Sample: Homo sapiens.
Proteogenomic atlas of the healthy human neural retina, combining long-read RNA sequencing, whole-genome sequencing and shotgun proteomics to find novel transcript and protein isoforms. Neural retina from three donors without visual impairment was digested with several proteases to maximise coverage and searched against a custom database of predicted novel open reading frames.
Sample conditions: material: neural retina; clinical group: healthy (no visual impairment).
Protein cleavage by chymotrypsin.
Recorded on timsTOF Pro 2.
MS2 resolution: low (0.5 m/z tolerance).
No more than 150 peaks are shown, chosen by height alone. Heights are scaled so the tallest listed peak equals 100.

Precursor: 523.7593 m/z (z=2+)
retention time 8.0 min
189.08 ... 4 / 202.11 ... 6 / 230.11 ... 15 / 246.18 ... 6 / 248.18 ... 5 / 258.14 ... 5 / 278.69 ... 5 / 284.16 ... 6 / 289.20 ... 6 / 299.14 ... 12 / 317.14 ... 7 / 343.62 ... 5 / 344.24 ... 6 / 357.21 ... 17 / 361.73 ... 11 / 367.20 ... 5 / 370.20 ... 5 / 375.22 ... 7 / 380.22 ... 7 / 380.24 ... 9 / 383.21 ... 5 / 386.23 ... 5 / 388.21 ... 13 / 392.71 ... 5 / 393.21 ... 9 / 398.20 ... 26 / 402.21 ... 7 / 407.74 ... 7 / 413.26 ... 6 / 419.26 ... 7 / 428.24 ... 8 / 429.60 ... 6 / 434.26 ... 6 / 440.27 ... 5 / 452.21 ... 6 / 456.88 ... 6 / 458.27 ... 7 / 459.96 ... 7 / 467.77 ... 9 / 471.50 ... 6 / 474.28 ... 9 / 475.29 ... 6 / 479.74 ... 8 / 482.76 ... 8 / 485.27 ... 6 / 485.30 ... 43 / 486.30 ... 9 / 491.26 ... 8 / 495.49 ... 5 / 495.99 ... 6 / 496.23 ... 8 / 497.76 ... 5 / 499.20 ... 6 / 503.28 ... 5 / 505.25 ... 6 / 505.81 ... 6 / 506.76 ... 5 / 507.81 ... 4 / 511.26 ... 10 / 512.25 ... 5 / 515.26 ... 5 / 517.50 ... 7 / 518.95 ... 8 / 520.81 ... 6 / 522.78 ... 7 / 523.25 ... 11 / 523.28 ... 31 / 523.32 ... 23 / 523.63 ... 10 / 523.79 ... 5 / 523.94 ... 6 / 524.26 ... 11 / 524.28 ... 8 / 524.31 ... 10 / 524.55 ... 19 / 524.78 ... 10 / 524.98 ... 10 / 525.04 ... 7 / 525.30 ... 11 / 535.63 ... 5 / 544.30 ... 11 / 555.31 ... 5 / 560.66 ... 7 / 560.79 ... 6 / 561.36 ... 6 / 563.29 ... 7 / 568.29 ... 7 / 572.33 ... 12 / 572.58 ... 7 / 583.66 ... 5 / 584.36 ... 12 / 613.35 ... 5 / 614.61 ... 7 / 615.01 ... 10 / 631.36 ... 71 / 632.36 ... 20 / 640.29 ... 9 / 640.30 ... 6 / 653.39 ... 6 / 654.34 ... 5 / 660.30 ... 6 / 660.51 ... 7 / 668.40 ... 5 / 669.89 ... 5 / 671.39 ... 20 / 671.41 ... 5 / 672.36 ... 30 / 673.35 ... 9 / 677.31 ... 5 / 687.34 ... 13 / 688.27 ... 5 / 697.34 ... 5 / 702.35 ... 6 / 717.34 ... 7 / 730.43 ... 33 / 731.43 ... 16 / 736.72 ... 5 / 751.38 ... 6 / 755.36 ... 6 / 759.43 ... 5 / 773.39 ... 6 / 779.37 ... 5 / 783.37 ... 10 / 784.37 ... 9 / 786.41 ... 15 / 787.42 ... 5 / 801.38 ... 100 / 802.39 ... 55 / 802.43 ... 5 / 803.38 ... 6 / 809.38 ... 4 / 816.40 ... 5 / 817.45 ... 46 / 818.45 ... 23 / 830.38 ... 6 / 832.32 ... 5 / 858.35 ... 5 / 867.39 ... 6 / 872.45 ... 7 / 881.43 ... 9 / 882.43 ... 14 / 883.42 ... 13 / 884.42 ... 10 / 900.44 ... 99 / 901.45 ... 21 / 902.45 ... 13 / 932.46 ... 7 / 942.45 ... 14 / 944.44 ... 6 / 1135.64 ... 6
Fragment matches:
mz,ion
246.18,y2+ +VQ
375.22,y3+ +E
503.28,y4+ +Q
631.36,y5+ +K
730.43,y6+ +V
817.45,y7+ +S
932.46,y8+ +D
230.11,b2+ +ND
317.14,b3+ +S
544.30,b5+ +VK
672.36,b6+ +Q
801.38,b7+ +E
900.44,b8+ +V
357.21,y3-H2O+
485.27,y4-H2O+
613.35,y5-H2O+
299.14,b3-H2O+
398.20,b4-H2O+
783.37,b7-H2O+
882.43,b8-H2O+
202.11,a2+
289.20,a3+
388.21,a4+
632.36,y5+ 13C
673.35,b6+ 13C
731.43,y6+ 13C
802.39,b7+ 13C
818.45,y7+ 13C
901.45,b8+ 13C
Top hit: NDSVKQEVQ (confidence 99%)
Modifications: none
Mass error: +0.0 ppm
Bonds covered: 8 of 8
Taxon: Homo sapiens
Measured neutral mass: 1045.504 Da
Order not shown by the fragments: none